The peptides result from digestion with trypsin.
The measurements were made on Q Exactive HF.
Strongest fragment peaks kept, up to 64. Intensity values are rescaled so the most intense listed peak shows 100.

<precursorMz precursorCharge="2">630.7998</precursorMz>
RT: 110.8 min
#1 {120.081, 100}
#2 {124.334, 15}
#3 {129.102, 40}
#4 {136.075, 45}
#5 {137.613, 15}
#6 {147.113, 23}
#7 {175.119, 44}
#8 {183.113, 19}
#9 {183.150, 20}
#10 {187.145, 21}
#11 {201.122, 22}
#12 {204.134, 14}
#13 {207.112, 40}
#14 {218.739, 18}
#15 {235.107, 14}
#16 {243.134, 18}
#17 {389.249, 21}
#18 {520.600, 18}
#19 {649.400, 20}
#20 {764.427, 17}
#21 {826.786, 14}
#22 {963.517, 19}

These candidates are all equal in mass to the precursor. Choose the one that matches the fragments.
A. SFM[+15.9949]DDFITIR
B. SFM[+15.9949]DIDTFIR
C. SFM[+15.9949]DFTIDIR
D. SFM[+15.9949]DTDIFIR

A fits best. Matches among the b and y ions: 5 for A, 3 for B, 3 for C and 3 for D.

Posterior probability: 0.99
Matched peaks: y1 175.119, y3 389.249, y5 649.400, y6 764.427, b2 235.107, a2 207.112, imm F 120.081